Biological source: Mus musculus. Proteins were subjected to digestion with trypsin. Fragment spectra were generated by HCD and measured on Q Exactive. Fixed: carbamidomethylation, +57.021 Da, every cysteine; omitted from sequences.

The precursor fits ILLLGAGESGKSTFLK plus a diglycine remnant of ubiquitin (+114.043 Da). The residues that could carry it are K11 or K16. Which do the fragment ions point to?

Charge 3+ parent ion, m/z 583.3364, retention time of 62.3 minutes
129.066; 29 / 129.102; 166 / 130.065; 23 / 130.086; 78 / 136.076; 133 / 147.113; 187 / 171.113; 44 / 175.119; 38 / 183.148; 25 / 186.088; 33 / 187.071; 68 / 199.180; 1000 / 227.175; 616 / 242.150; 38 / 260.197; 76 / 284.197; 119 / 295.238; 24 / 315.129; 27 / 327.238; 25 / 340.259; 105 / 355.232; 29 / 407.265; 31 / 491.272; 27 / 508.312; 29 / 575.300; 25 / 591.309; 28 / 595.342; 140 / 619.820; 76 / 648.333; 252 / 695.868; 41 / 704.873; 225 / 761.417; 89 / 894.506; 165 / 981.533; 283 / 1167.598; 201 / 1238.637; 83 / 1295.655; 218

The modification is located at K11, i.e. ILLLGAGESGK[+114.0429]STFLK. Looking at y1 at 147.113, y2 at 260.197 and y5 at 595.342, the match is with K11, not with K16.

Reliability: very high
Ions assigned:
ion	m/z
y1	147.11
y2	260.20
y3	407.27
y4	508.31
y5	595.34
y7	894.51
y8	981.53
y8^2	491.27
y10	1167.60
y11	1238.64
y11^2	619.82
y12	1295.66
y12^2	648.33
y13^2	704.87
y14^2	761.42
b2	227.18
b3	340.26
y1-H2O	129.10
y1-NH3	130.09
y10-H2O^2	575.30
y13-H2O^2	695.87
a2	199.18
int. GA	129.07
int. LG	171.11
int. GAG	186.09
int. GE	187.07
int. LGA	242.15
int. LLG	284.20
int. GAGE	315.13
int. LLGA	355.23